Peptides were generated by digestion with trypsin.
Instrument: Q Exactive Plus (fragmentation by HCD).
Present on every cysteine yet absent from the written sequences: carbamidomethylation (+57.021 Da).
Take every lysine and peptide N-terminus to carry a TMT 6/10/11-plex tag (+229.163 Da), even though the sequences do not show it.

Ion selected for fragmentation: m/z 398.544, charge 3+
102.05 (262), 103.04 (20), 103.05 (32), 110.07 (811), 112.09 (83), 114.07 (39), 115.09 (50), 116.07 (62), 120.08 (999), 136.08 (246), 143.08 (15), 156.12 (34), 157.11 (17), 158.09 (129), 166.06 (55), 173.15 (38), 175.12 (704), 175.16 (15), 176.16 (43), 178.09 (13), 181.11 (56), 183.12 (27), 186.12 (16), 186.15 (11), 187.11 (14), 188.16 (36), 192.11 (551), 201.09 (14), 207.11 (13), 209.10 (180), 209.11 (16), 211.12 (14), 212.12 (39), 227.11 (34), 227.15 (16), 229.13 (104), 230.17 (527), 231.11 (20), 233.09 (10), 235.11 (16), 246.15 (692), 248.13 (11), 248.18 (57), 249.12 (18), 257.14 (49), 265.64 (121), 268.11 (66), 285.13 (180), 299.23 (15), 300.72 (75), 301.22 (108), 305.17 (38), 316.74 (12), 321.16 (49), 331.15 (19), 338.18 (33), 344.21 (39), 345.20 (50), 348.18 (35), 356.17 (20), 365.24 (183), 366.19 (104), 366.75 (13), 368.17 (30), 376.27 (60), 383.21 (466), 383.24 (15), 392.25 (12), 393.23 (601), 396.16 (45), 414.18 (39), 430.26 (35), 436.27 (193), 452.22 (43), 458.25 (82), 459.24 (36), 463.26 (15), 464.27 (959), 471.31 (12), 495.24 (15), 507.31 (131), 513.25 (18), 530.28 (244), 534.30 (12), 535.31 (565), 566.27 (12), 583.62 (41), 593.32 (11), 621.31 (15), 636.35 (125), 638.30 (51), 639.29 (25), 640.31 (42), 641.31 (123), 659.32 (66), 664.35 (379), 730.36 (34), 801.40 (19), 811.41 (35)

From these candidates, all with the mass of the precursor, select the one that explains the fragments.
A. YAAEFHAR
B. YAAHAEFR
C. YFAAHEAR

A
Matched b and y ion counts: 14 for A, 7 for B and 4 for C.

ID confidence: almost certain
Explained peaks: 175.12 (y1), 246.15 (y2), 383.21 (y3), 192.11 (y3++), 530.28 (y4), 265.64 (y4++), 659.32 (y5), 730.36 (y6), 801.40 (y7), 393.23 (b1), 464.27 (b2), 535.31 (b3), 664.35 (b4), 811.41 (b5), 157.11 (y1-H2O), 158.09 (y1-NH3), 229.13 (y2-NH3), 366.19 (y3-NH3), 513.25 (y4-NH3), 641.31 (y5-H2O), 321.16 (y5-H2O++), 365.24 (a1), 436.27 (a2), 507.31 (a3), 636.35 (a4), 115.09 (internal AA-CO), 143.08 (internal AA), 181.11 (internal HA-CO), 201.09 (internal AE), 209.10 (internal HA), 257.14 (internal FH-CO), 285.13 (internal FH), 356.17 (internal FHA), 396.16 (internal EFH-H2O), 414.18 (internal EFH), 102.05 (imm E), 110.07 (imm H), 112.09 (imm R-NH3), 120.08 (imm F), 136.08 (imm Y), 230.17 (intact tag)